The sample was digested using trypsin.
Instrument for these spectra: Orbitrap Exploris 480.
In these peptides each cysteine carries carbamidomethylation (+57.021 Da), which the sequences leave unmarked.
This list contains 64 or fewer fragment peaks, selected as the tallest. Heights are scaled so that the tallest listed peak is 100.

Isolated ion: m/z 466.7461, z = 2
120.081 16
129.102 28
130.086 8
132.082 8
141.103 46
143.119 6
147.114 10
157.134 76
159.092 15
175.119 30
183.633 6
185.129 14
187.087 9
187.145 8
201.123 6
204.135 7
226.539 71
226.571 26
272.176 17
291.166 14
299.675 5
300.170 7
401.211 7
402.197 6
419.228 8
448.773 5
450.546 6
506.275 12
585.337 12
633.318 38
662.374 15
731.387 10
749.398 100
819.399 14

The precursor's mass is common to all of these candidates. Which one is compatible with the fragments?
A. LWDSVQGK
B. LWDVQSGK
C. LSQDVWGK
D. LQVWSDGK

Answer: B
Matched b and y ions stand at 5 for A, 7 for B, 4 for C and 3 for D.

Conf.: high, 99%
Assignments:
y1+: 147.114
y2+: 204.135
y3+: 291.166
y4+: 419.228
y6+: 633.318
y7+: 819.399
b2+: 300.170
y1-H2O+: 129.102
y1-NH3+: 130.086
y4-H2O+: 401.211
y4-NH3+: 402.197
a2+: 272.176
imm W: 159.092